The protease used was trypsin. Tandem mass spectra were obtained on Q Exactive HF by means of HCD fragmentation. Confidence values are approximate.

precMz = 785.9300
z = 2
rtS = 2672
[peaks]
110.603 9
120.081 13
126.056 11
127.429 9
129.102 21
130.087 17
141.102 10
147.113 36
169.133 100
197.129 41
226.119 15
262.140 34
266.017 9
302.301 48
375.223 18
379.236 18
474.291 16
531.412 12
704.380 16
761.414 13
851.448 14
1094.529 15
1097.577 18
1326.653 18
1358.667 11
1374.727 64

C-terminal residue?
K, that is, lysine.

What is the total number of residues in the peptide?
14 residues long.

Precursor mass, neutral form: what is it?
The expression (m/z − 1.00728) × 2 evaluates to 1569.845 Da.

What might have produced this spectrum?
VPPALNQFTEVLDK (99%)

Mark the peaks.
120.08	imm F
129.10	y1-H2O
130.09	y1-NH3
147.11	y1
169.13	a2
197.13	b2
262.14	y2
375.22	y3
379.24	int. PPAL
474.29	y4
704.38	y6
851.45	y7
1097.58	b10
1374.73	y12

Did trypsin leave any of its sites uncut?
None.

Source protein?
60S ribosomal protein L8 (G6F51_005726, A0A9P7CBE4, Rhizopus oryzae), residues 77 to 90; number of other genes with the same peptide: 2.

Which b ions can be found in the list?
b2 and b10.